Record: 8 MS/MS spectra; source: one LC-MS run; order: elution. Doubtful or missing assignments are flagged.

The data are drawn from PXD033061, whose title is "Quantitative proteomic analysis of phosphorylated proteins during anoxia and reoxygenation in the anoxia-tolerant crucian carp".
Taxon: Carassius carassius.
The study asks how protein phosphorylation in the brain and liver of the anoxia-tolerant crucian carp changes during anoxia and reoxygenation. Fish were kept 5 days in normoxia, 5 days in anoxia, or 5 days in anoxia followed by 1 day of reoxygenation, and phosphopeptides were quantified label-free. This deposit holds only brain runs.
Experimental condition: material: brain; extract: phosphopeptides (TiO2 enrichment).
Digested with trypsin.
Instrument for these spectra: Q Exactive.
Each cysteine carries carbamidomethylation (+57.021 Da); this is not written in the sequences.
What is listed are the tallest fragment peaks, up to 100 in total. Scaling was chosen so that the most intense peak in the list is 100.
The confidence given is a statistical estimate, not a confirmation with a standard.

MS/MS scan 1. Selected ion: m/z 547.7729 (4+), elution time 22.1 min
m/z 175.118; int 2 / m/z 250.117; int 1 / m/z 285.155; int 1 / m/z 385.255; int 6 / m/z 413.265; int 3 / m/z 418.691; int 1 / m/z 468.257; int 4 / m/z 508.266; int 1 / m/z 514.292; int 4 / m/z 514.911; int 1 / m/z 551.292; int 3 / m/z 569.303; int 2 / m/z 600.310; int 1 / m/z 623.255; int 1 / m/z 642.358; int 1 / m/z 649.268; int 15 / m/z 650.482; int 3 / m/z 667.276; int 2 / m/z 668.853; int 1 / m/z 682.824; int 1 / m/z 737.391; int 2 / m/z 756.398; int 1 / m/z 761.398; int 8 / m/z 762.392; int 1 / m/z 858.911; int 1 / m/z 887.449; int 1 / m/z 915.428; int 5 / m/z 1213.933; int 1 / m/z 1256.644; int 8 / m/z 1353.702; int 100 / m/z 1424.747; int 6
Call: RES(ph)LTPAPGKRPGPQMTER (strong, 85%)
Elemental formula: C88H151N30O31PS
Theoretical neutral mass: 2187.0620 Da
Protein match: Wiskott-Aldrich syndrome protein-like isoform X1 (LOC113093980, A0A6P6P3V8)
Location: 411-429
Interpreted peaks:
* 175.12 = y1
* 915.43 = y8
* 600.31 = y10^2+
* 1256.64 = y11
* 1353.70 = y12
* 1424.75 = y13
* 761.40 = y14^2+
* 667.28 = b5
* 468.26 = b4-H3PO4
* 569.30 = b5-H3PO4
* 649.27 = b5-H2O
* 285.16 = b5-H3PO4^2+
* 737.39 = b7-H3PO4

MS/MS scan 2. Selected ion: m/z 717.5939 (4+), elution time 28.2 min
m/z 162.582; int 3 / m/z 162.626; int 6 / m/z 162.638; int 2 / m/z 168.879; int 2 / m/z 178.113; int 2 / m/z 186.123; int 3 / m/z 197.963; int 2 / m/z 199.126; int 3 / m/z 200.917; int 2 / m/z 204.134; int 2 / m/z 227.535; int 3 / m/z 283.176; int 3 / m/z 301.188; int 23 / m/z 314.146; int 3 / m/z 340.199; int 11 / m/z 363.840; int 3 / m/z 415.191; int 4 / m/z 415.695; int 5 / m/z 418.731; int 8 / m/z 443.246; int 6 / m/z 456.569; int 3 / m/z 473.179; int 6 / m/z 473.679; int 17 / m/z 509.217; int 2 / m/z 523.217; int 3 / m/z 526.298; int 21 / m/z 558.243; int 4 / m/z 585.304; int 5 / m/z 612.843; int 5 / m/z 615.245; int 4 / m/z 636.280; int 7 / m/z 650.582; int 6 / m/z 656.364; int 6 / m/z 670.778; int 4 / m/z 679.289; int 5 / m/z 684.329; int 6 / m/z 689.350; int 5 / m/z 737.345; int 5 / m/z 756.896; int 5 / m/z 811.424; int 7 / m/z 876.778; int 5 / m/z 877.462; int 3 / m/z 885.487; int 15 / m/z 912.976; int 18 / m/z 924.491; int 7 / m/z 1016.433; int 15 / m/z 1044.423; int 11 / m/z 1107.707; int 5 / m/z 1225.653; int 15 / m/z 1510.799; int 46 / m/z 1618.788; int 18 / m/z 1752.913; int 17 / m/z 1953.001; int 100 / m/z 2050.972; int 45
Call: ADHRSS(ph)PNVANQAQSPGGKPVYPGAPGK (moderate, 70%) / ADHRS(ph)SPNVANQAQSPGGKPVYPGAPGK (very weak, 20%)
The doubt is over which residue is modified.
Interpreted peaks, assuming the first:
* 204.13 = y2
* 301.19 = y3
* 526.30 = y6
* 689.35 = y7
* 885.49 = y9
* 443.25 = y9^2+
* 612.84 = y13^2+
* 656.36 = y14^2+
* 1510.80 = y16
* 1752.91 = y18
* 473.18 = b8^2+
* 1044.42 = b9
* 558.24 = b10^2+
* 615.25 = b11^2+
* 679.29 = b12^2+
* 186.12 = y2-H2O
* 283.18 = y3-H2O
* 811.42 = y17-NH3^2+
* 636.28 = b6-H3PO4
* 670.78 = b12-NH3^2+
* 1016.43 = a9
* 314.15 = ANQ internal
* 340.20 = PGGK internal
* 585.30 = PVYPGA internal

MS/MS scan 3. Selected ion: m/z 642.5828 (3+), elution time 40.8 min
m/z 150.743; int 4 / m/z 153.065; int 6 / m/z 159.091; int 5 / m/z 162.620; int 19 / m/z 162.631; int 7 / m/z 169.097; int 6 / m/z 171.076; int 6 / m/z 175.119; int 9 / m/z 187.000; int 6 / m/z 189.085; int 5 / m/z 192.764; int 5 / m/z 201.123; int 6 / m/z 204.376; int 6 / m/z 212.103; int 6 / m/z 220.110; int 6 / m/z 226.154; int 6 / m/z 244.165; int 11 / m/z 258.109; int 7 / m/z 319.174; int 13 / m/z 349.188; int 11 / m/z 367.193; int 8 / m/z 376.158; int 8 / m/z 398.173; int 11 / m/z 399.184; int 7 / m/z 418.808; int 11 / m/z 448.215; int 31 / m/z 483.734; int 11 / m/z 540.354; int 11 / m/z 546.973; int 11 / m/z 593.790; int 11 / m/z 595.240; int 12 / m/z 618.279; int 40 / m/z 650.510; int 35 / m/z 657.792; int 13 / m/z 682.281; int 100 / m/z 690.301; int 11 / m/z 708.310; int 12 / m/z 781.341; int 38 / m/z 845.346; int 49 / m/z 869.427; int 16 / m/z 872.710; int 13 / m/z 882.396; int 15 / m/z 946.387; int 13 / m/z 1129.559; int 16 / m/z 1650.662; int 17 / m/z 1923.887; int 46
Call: S(ph)RTTS(ph)LSSTYSM(ox)EGSR (very weak, 30%) / S(ph)RTT(ph)SLSSTYSM(ox)EGSR (very weak, 15%) / S(ph)RT(ph)TSLSSTYSM(ox)EGSR (very weak, 15%) / SRTT(ph)S(ph)LSSTYSM(ox)EGSR (very weak, 10%)
The doubt is over which residue is modified.
Interpreted peaks, assuming the first:
* 175.12 = y1
* 319.17 = y3
* 448.22 = y4
* 682.28 = y6
* 845.35 = y7
* 946.39 = y8
* 618.28 = y6-CH4SO
* 882.40 = y8-CH4SO
* 708.31 = b6-H3PO4
* 398.17 = b7-H3PO4^2+

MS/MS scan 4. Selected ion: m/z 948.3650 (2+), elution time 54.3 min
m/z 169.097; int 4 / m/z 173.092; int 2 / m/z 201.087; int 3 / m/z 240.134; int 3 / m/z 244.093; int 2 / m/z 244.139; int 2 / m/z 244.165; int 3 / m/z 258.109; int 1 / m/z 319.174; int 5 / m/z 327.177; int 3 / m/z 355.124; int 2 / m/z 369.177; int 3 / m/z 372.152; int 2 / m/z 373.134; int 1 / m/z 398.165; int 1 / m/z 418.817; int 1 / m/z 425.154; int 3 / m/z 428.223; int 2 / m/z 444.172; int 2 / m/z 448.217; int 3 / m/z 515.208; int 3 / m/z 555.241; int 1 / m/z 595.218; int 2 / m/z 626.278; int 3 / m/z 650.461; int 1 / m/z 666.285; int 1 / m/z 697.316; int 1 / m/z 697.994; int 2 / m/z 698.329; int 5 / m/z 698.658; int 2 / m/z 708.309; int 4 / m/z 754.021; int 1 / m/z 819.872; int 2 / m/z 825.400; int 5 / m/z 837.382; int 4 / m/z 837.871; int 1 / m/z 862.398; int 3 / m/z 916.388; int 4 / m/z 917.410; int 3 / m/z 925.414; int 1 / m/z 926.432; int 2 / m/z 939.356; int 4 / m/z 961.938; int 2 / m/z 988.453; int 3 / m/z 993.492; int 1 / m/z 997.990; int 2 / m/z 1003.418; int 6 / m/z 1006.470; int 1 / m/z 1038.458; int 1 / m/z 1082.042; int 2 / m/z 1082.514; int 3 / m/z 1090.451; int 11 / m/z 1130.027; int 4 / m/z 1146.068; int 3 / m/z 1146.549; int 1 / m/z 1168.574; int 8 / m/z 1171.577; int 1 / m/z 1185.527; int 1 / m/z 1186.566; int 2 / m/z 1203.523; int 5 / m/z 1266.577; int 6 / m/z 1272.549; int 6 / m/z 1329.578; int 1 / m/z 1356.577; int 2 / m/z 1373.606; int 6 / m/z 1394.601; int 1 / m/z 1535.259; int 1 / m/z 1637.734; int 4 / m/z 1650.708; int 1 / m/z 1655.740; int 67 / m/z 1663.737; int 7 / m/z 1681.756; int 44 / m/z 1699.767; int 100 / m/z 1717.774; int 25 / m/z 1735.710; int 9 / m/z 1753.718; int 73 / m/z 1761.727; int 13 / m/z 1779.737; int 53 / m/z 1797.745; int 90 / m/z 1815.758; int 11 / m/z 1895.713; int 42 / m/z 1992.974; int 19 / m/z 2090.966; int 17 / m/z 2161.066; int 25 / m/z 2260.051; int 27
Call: S(ph)RTTS(ph)LSSSYSMEGSR (moderate, 65%) / SRT(ph)TS(ph)LSSSYSMEGSR (very weak, 20%)
The doubt is over which residue is modified.
Protein match: Protein NDRG2 (LOC113041674, A0A6P6J6Y2)
Location: 326-341
Interpreted peaks, assuming the first:
* 319.17 = y3
* 448.22 = y4
* 666.29 = y6
* 916.39 = y8
* 1003.42 = y9
* 1090.45 = y10
* 1203.52 = y11
* 425.15 = b3
* 244.14 = y2-H2O
* 1185.53 = y11-H2O
* 1272.55 = y12-H3PO4
* 1373.61 = y13-H3PO4
* 327.18 = b3-H3PO4
* 428.22 = b4-H3PO4
* 595.22 = b5-H3PO4
* 708.31 = b6-H3PO4
* 939.36 = precursor-H2O^2+

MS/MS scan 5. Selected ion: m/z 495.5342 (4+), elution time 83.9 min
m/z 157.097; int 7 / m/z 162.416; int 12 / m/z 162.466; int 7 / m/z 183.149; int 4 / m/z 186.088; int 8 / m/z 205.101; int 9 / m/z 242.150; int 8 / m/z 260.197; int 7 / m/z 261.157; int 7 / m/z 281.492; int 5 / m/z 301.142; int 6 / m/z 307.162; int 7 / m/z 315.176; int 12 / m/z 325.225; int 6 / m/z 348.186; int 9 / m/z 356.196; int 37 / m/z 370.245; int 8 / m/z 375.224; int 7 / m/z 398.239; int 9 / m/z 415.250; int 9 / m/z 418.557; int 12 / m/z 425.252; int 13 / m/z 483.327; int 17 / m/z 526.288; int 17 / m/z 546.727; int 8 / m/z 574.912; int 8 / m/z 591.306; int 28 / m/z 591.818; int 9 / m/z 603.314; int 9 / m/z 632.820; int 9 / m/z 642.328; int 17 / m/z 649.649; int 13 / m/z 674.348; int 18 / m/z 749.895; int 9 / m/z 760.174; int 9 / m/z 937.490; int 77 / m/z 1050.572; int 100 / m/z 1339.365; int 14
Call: LKGAILTTMLATRNFSGGK (strong, 90%)
Elemental formula: C87H151N25O25S
Theoretical neutral mass: 1978.1034 Da
Protein match: calcium/calmodulin-dependent protein kinase (LOC113038291, A0A6P6IVJ7)
Location: 380-398
Interpreted peaks:
* 261.16 = y3
* 348.19 = y4
* 937.49 = y9
* 1050.57 = y10
* 591.31 = y11^2+
* 370.25 = b4
* 483.33 = b5
* 632.82 = y12-H2O^2+
* 242.15 = GAI internal

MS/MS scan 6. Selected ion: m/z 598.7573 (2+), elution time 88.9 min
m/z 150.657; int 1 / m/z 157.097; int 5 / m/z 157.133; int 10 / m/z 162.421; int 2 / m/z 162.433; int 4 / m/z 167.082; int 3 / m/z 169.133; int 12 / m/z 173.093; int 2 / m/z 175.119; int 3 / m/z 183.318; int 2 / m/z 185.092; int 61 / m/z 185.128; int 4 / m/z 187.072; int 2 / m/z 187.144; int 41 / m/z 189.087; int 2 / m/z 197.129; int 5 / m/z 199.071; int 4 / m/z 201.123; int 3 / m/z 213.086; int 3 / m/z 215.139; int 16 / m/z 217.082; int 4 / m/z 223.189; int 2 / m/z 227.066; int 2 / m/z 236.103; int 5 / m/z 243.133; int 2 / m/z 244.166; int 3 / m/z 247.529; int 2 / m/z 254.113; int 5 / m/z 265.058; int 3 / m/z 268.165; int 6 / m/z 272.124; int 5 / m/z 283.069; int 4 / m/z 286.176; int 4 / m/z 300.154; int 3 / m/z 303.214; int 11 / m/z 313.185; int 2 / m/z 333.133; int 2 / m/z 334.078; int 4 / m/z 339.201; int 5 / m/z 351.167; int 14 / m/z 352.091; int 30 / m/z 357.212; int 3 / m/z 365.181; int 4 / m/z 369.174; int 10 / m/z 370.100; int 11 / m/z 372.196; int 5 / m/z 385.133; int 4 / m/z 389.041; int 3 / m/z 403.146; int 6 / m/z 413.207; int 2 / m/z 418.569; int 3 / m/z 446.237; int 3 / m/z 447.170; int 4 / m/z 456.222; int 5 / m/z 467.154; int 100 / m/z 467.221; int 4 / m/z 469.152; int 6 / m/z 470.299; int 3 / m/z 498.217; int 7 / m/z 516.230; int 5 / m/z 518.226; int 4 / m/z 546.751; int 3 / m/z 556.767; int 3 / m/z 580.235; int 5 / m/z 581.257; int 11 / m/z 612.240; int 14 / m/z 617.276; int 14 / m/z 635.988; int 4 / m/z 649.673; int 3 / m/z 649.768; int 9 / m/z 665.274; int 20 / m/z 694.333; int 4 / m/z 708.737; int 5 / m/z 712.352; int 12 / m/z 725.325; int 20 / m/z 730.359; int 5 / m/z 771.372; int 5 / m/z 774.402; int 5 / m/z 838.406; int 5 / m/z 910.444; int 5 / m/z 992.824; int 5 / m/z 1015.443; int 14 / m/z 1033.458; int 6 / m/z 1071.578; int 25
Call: TLSEGEIPSS(ph)P (very strong, 98%)
Elemental formula: C47H78N11O23P
Theoretical neutral mass: 1195.5010 Da
Interpreted peaks:
* 283.07 = y2
* 370.10 = y3
* 467.15 = y4
* 580.24 = y5
* 215.14 = b2
* 617.28 = b6
* 730.36 = b7
* 185.09 = y2-H3PO4
* 265.06 = y2-H2O
* 272.12 = y3-H3PO4
* 352.09 = y3-H2O
* 369.17 = y4-H3PO4
* 197.13 = b2-H2O
* 413.21 = b4-H2O
* 712.35 = b7-H2O
* 187.14 = a2
* 187.07 = EG internal
* 189.09 = SE-CO internal
* 199.07 = SE-H2O internal
* 201.12 = LS internal
* 217.08 = SE internal
* 243.13 = EI internal
* 300.15 = GEI internal
* 403.15 = SEGE internal

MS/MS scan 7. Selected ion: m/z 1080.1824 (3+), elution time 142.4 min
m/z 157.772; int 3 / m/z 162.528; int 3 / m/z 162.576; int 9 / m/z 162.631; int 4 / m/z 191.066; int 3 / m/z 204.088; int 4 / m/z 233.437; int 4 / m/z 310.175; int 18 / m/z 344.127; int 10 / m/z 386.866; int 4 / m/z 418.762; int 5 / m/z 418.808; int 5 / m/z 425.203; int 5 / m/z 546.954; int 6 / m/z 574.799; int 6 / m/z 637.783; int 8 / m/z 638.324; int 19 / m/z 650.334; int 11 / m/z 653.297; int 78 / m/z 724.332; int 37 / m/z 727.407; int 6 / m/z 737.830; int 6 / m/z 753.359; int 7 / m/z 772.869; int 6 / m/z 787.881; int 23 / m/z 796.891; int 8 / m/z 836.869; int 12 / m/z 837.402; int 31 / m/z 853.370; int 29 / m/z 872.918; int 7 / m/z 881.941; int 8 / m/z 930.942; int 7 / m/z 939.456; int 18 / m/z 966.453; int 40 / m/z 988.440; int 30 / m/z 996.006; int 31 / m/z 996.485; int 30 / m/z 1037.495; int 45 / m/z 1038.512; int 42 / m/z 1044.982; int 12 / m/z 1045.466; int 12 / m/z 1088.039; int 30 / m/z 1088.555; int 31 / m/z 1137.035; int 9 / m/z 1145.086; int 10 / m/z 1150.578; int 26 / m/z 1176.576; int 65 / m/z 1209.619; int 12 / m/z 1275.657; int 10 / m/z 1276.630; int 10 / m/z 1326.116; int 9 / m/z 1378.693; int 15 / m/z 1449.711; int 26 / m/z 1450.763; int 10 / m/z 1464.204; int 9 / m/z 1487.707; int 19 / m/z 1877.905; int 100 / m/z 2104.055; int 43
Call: VTQRELS(ph)NEHVTESVADLLALEAPMDYK (very strong, 98%)
Elemental formula: C136H221N36O51PS
Theoretical neutral mass: 3237.5265 Da
Protein match: Transporter (LOC113093910, A0A6P6P2N5)
Location: 7-34
Interpreted peaks:
* 310.18 = y2
* 425.20 = y3
* 653.30 = y5
* 724.33 = y6
* 853.37 = y7
* 966.45 = y8
* 1037.50 = y9
* 1150.58 = y10
* 1378.69 = y12
* 1449.71 = y13
* 727.41 = b6
* 637.78 = b10^2+
* 737.83 = b12^2+
* 988.44 = b17^2+
* 1044.98 = b18^2+
* 1137.04 = b20^2+
* 1176.58 = b10-H3PO4
* 1275.66 = b11-H3PO4
* 638.32 = b11-H3PO4^2+
* 753.36 = b13-H3PO4^2+
* 796.89 = b14-H3PO4^2+
* 836.87 = b14-H2O^2+
* 881.94 = b16-H3PO4^2+
* 1877.91 = b17-H3PO4
* 939.46 = b17-H3PO4^2+
* 996.01 = b18-H3PO4^2+
* 2104.06 = b19-H3PO4
* 1088.04 = b20-H3PO4^2+
* 344.13 = PMD internal

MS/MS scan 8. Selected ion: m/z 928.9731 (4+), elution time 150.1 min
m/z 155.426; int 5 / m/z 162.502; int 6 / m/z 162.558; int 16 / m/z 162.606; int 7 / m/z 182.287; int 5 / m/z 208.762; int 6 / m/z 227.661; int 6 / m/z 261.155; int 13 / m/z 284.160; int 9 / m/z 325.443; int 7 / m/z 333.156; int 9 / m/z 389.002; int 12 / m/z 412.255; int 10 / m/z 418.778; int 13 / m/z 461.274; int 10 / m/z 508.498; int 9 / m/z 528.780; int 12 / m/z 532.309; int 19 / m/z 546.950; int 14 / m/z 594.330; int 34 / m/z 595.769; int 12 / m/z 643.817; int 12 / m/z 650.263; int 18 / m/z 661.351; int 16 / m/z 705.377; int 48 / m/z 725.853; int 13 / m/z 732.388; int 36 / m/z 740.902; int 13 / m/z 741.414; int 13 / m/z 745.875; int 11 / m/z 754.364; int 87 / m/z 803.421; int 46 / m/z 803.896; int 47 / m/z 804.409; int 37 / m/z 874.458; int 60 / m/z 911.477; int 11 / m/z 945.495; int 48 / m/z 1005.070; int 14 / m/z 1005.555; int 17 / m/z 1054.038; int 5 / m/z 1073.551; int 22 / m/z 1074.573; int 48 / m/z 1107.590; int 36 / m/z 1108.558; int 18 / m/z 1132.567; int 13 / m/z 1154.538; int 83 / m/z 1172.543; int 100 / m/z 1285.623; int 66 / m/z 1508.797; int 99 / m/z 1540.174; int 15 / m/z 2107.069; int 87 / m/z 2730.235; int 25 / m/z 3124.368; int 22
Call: RILS(ph)DVTHSTIFGVPVS(ph)KSTQLLQAAAAEASLNK (very weak, 20%) / RILS(ph)DVTHSTIFGVPVSKS(ph)TQLLQAAAAEASLNK (very weak, 15%) / RILSDVT(ph)HSTIFGVPVS(ph)KSTQLLQAAAAEASLNK (very weak, 15%) / RILSDVT(ph)HSTIFGVPVSKS(ph)TQLLQAAAAEASLNK (very weak, 10%)
The doubt is over which residue is modified.
Interpreted peaks, assuming the first:
* 261.16 = y2
* 461.27 = y4
* 532.31 = y5
* 661.35 = y6
* 732.39 = y7
* 803.42 = y8
* 874.46 = y9
* 945.50 = y10
* 1073.55 = y11
* 2107.07 = y20
* 1054.04 = y20^2+
* 333.16 = b5^2+
* 725.85 = b12^2+
* 754.36 = b13^2+
* 803.90 = b14^2+
* 1172.54 = b10-H2O
* 1285.62 = b11-H2O
* 643.82 = b11-NH3^2+
* 705.38 = b13-H3PO4^2+
* 1508.80 = b14-H3PO4